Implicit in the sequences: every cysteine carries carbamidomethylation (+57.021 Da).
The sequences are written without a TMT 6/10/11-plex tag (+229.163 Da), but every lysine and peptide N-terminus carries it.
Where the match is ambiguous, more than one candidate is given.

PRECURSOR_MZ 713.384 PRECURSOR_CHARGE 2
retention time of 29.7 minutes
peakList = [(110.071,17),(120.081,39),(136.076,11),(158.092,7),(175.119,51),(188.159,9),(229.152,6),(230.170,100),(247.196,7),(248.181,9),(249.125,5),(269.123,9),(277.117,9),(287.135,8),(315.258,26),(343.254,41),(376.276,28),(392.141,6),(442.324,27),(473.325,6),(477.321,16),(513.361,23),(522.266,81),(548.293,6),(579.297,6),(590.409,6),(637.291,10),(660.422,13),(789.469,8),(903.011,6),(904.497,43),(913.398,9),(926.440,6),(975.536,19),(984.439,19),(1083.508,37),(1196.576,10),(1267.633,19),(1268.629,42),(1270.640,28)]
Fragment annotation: 175.119 [y_1]; 522.266 [y_4]; 637.291 [y_5]; 913.398 [y_7]; 984.439 [y_8]; 1083.508 [y_9]; 343.254 [b_1]; 442.324 [b_2]; 513.361 [b_3]; 660.422 [b_4]; 789.469 [b_5]; 904.497 [b_6]; 975.536 [b_7]; 158.092 [y_1-NH3]; 287.135 [y_2-NH3]; 315.258 [a_1]; 249.125 [internal FE-CO]; 277.117 [internal FE]; 392.141 [internal FEN[Deamidated]]; 120.081 [imm(F)]; 230.170 [intact tag]
First choice: IVAFEN[Deamidated]AFER
Conf.: 0.99
Other contenders: none found
Mods: deamidation on N6
Chemical formula: C63[13C]4H101N14[15N]O19
Bonds covered: 8 of 9
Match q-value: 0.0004
Residues the ladder does not order: F8-E9

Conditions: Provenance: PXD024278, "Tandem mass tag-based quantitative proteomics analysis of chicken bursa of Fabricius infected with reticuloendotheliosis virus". Species sampled: Gallus gallus. The sample: strain: specific-pathogen-free chicken; material: bursa of Fabricius; fraction: 8. Proteolysis: trypsin. Instrument = Q Exactive Plus; fragmentation = HCD.